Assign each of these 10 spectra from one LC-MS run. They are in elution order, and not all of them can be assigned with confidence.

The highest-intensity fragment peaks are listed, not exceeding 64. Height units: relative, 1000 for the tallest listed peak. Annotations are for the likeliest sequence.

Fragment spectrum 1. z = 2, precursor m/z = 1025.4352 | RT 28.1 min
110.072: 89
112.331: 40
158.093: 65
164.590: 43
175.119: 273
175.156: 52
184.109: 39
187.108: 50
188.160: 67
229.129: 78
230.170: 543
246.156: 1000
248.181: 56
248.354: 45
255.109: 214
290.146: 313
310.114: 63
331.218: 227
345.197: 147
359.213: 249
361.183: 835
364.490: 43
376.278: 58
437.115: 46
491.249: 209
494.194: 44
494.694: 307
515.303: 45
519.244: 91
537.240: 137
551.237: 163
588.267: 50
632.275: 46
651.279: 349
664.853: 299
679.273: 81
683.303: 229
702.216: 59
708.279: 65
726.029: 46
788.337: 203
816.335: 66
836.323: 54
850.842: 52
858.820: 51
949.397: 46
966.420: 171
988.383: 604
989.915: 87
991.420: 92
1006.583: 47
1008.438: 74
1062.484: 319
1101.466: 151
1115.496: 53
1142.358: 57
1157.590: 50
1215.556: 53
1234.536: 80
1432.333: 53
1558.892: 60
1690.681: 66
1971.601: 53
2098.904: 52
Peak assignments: y2 246.156, y3 361.183, y7 836.323, y8 949.397, y9 1062.484, y11 1234.536, b1 359.213, b2 519.244, b3 679.273, b4 816.335, b6 988.383, b7 1101.466, b7++ 551.237, y2-NH3 229.129, a1 331.218, a2 491.249, a3 651.279, a4 788.337, int. HGD 310.114, imm. H 110.072, intact tag 230.170
Proposed sequence: (tmt)-EC(cam)C(cam)HGDLLEC(cam)ADDRA (confidence 0.99)

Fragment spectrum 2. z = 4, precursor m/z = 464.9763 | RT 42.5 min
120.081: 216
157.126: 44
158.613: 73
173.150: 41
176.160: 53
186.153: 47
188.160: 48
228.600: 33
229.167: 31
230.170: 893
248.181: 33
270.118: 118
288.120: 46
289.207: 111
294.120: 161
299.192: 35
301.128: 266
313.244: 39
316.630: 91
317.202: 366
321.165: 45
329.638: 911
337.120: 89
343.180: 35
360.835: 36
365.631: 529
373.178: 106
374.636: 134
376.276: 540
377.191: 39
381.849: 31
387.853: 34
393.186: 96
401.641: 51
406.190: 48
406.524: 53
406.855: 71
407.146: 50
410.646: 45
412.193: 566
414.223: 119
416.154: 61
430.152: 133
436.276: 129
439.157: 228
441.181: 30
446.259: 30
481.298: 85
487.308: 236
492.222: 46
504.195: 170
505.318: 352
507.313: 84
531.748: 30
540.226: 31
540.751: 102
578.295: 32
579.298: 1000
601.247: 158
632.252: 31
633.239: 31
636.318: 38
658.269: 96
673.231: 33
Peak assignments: y1 376.276, y2 505.318, y6++ 492.222, y7++ 540.751, b1 317.202, b3 579.298, y2-H2O 487.308, y7-H2O++ 531.748, b2-H2O 446.259, a1 289.207, a2 436.276, int. PPPPMD(ca) 673.231, imm. F 120.081, intact tag 230.170
Proposed sequence: (tmt)-SFDTPPPPMDEK(tmt) with a calcium ion in place of two protons (+37.947 Da) (unlocalised) (confidence 0.90)

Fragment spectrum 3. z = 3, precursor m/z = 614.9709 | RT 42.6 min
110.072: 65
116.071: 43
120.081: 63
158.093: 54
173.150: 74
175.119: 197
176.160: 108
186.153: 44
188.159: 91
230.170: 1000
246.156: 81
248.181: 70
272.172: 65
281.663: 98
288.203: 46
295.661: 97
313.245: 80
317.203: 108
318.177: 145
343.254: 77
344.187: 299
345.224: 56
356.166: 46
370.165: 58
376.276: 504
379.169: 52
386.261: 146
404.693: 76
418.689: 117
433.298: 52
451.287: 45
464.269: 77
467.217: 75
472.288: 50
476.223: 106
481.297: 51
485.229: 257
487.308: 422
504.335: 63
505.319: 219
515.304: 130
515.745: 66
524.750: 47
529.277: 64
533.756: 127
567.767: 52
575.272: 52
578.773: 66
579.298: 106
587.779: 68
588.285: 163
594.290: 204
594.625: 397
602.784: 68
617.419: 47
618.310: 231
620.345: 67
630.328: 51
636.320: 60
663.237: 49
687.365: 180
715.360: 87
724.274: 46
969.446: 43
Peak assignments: y1 376.276, y2 505.319, y6 969.446, y6++ 485.229, y7++ 533.756, b1 317.203, b2 464.269, b3 579.298, y2-H2O 487.308, y4-H2O++ 379.169, y6-H2O++ 476.223, y7-H2O++ 524.750, imm. F 120.081, intact tag 230.170
Proposed sequence: (tmt)-SFDTPPPPMDEK(tmt), carrying an aluminium ion in place of three protons (+23.958 Da) at an undetermined site (confidence 0.90)

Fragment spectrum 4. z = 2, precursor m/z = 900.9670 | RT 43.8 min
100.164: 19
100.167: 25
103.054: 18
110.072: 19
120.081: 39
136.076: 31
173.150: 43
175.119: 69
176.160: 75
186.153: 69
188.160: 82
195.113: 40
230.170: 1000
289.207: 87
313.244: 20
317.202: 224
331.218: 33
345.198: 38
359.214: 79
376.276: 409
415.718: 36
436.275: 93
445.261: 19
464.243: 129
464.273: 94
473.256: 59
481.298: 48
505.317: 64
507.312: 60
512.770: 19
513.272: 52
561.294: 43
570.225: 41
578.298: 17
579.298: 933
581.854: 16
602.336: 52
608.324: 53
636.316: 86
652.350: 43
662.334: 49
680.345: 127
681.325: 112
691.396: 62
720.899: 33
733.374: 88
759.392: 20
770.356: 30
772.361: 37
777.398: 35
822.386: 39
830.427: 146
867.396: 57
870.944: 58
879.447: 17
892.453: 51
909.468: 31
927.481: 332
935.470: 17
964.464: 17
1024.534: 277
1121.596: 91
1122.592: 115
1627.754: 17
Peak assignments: y1 376.276, y2 505.317, y3 602.336, y4 733.374, y5 830.427, y6 927.481, y6++ 464.243, y7 1024.534, y7++ 512.770, y8 1121.596, y8++ 561.294, b1 317.202, b2 464.273, b3 579.298, b4 680.345, b5 777.398, y6-H2O 909.468, b4-H2O 662.334, b5-H2O 759.392, a1 289.207, a2 436.275, a4 652.350, precursor-NH3++ 892.453, int. PP 195.113, imm. F 120.081, intact tag 230.170, y8 iso1 1122.592
Proposed sequence: (tmt)-SFDTPPPPMD(-h2o)EK(tmt) (confidence 0.90)

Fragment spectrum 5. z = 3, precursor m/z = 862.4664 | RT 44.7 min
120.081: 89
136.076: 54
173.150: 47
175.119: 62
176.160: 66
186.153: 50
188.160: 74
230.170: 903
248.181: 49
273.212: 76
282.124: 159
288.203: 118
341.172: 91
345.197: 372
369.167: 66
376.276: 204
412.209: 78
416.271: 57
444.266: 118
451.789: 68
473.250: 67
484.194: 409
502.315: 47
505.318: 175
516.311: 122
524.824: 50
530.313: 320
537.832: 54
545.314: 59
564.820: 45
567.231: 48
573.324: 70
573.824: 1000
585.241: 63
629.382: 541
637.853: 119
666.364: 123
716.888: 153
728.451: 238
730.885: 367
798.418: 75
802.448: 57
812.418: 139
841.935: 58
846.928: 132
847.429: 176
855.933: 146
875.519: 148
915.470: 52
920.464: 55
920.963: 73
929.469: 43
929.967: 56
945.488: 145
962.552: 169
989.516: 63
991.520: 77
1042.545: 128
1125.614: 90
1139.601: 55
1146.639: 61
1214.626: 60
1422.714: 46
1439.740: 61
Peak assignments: y1 376.276, y3 530.313, y4 629.382, y5 728.451, y6 875.519, y7 962.552, y8 1125.614, y11 1439.740, b1 345.197, b2 444.266, b3 545.314, b4++ 451.789, b5++ 516.311, b6 1146.639, b6++ 573.824, b7++ 637.853, b8++ 666.364, b9++ 730.885, b10++ 812.418, b11++ 855.933, b12++ 929.469, y11-NH3 1422.714, b6-H2O++ 564.820, b11-H2O++ 846.928, b12-H2O++ 920.464, a2 416.271, imm. F 120.081, imm. Y 136.076, intact tag 230.170, b11-H2O++ iso1 847.429, b12-H2O++ iso1 920.963, b12++ iso1 929.967
Proposed sequence: (tmt)-DVTK(tmt)EDQGEYSFVVD(-h2o)GK(tmt) (confidence 0.90)

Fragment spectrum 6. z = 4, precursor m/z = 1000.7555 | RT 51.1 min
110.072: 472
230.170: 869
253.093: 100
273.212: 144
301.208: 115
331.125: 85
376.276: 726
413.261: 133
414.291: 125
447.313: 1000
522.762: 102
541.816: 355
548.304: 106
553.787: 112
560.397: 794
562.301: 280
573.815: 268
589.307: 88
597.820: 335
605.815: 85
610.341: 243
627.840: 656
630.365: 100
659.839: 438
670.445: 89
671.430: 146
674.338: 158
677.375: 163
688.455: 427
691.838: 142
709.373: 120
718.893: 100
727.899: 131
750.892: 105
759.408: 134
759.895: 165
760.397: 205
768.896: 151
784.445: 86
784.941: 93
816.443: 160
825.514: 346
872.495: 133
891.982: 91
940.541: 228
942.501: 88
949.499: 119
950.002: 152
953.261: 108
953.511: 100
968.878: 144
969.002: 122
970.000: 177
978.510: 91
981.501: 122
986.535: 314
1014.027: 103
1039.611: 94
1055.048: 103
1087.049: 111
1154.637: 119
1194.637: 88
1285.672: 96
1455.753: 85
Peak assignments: y1 376.276, y2 447.313, y3 560.397, y4 688.455, y5 825.514, y5++ 413.261, y6 940.541, y7 1039.611, y8 1154.637, y9 1285.672, b5++ 548.304, b6++ 605.815, b8++ 691.838, y4-H2O 670.445, y4-NH3 671.430, y11-CH4SO 1455.753, int. TND 331.125, imm. H 110.072, intact tag 230.170
Proposed sequence: (tmt)-M(diox)MVDK(tmt)DGDVTITNDGATILSM(ox)MDVDHQIAK(tmt) (confidence 0.25) or (tmt)-MM(diox)VDK(tmt)DGDVTITNDGATILSM(ox)MDVDHQIAK(tmt) (confidence 0.10) or something else (confidence 0.65)
Same sequence; the site is what is uncertain.

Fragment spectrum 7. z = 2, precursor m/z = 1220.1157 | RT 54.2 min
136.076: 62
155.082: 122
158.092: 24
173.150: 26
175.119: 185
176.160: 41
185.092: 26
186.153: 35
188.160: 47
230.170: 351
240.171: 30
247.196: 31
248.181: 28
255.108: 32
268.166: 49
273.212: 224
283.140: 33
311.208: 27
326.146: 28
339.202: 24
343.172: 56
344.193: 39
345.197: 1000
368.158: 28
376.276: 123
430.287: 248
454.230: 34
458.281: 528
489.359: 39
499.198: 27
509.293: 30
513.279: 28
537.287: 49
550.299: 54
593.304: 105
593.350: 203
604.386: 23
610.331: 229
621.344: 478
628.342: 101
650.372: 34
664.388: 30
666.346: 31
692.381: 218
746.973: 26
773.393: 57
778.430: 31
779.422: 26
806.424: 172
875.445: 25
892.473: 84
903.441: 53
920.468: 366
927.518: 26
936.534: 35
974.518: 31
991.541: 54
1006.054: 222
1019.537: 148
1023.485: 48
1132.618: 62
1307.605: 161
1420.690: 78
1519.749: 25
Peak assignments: nothing assigned
Proposed sequence: no confident match

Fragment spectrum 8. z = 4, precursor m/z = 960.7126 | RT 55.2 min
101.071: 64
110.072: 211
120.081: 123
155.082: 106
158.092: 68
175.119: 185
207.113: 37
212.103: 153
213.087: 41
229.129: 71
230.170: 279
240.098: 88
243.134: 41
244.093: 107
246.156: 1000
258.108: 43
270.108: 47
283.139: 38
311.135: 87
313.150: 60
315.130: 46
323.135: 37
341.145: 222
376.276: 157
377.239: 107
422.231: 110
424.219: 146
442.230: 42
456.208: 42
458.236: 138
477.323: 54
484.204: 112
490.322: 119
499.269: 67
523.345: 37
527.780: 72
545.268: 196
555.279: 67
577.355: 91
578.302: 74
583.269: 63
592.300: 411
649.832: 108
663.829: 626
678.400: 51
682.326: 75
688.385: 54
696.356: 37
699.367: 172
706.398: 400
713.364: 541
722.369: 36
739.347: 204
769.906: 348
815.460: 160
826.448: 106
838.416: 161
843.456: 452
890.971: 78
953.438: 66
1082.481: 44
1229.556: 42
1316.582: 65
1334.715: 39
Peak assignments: y1 175.119, y2 246.156, y4 458.236, y5 545.268, y6 682.326, y7 739.347, y8 838.416, y9 953.438, y10 1082.481, y11 1229.556, y12 1316.582, b1 377.239, b2 490.322, b3 577.355, b4 706.398, b5 843.456, b5++ 422.231, b7++ 499.269, b8++ 527.780, b9++ 592.300, b10++ 663.829, b11++ 713.364, b12++ 769.906, b13++ 826.448, b14++ 890.971, y1-NH3 158.092, y2-NH3 229.129, b4-H2O 688.385, a4 678.400, a5 815.460, int. PG 155.082, int. PGG 212.103, int. PD 213.087, int. EQ-H2O 240.098, int. E(me)V 243.134, int. GGE 244.093, int. EQ 258.108, int. AGAD 315.130, int. PGGE 341.145, int. LEQA 442.230, int. PGGEE(me) 484.204, int. PGGEE(me)V 583.269, imm. Q 101.071, imm. H 110.072, imm. F 120.081, intact tag 230.170
Proposed sequence: (tmt)-FLSEHPGGEE(me)VLLEQAGADATESFEDVGHSPDAR (confidence 0.80) or (tmt)-FLSEHPGGE(me)EVLLEQAGADATESFEDVGHSPDAR (confidence 0.05)
Same sequence; the site is what is uncertain.

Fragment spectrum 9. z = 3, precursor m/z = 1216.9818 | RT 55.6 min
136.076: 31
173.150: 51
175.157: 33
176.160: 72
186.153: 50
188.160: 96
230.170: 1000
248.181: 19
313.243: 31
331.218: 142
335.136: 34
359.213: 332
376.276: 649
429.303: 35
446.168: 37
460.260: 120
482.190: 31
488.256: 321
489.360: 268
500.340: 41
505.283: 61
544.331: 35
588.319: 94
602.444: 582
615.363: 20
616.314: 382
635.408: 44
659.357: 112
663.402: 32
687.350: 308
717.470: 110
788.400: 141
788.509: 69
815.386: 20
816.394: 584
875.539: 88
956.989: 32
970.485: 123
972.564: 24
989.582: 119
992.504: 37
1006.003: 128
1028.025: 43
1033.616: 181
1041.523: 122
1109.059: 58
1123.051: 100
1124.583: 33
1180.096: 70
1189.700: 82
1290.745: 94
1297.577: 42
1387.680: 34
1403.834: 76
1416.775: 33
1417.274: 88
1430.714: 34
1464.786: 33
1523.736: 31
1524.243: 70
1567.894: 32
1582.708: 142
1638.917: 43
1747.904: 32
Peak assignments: nothing assigned
Proposed sequence: unassigned

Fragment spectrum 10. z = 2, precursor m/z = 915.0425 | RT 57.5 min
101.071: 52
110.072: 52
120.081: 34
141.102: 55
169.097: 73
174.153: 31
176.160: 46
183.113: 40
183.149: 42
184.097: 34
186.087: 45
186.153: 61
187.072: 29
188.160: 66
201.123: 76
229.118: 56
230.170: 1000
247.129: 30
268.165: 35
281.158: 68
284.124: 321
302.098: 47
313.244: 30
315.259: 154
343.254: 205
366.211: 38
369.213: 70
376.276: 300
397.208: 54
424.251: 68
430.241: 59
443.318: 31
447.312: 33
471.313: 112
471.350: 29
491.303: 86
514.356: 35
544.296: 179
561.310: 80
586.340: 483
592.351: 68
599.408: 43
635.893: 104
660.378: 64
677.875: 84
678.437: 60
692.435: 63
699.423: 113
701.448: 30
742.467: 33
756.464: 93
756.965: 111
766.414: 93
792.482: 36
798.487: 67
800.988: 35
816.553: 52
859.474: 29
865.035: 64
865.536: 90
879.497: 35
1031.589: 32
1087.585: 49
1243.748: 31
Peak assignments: y1 376.276, y2 447.312, y6 1031.589, y8 1243.748, b1 343.254, b2 471.313, b3 586.340, b4 699.423, b5 798.487, a1 315.259, a2 443.318, imm. Q 101.071, intact tag 230.170
Proposed sequence: (tmt)-LQDLVDK(succ)LQAK(tmt) (confidence 0.70) or something else (confidence 0.30)

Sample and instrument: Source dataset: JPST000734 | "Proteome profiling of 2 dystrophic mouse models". Sample: Mus musculus. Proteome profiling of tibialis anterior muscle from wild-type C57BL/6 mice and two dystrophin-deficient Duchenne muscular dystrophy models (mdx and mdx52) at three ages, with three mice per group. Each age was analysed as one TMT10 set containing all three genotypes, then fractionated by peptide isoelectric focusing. Experimental condition: strain: C57BL/6 background; material: tibialis anterior muscle; health: mixed: healthy and Duchenne muscular dystrophy models; time: 80 weeks of age; multiplexed genotypes: wild type, mdx, mdx52 (3 mice each); fraction: IEF fraction 21. Proteolysis was carried out with trypsin. Tandem mass spectra were obtained on Q Exactive by means of HCD fragmentation.